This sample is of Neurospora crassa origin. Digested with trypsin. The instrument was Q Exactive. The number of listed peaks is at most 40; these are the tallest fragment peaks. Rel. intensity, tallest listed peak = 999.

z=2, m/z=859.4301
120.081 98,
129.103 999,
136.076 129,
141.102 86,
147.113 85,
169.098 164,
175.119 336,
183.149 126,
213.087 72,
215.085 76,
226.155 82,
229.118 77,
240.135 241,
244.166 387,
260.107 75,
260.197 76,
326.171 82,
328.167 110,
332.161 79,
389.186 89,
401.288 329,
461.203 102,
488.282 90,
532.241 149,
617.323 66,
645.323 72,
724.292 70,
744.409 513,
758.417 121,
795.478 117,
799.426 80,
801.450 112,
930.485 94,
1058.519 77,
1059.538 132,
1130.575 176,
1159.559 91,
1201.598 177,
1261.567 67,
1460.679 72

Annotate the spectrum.
mz,ion
175.119,y(1)+ +R
488.282,y(4)+ +LAE
617.323,y(5)+ +E
801.450,y(7)+ +AI
930.485,y(8)+ +E
1059.538,y(9)+ +E
1130.575,y(10)+ +A
1201.598,y(11)+ +A
1460.679,y(13)+ +MQ
389.186,b(3)+ +EKM
240.135,b(2)-H2O+

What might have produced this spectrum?
EKMQAAEEAIELAER (confidence 0.90)

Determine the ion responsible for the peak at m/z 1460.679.
At m/z 1460.679: y(13)+, corresponding to the last 13 residues (MQAAEEAIELAER), charge 1+.

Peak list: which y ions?
y1, y4, y5, y7, y8, y9, y10, y11 and y13.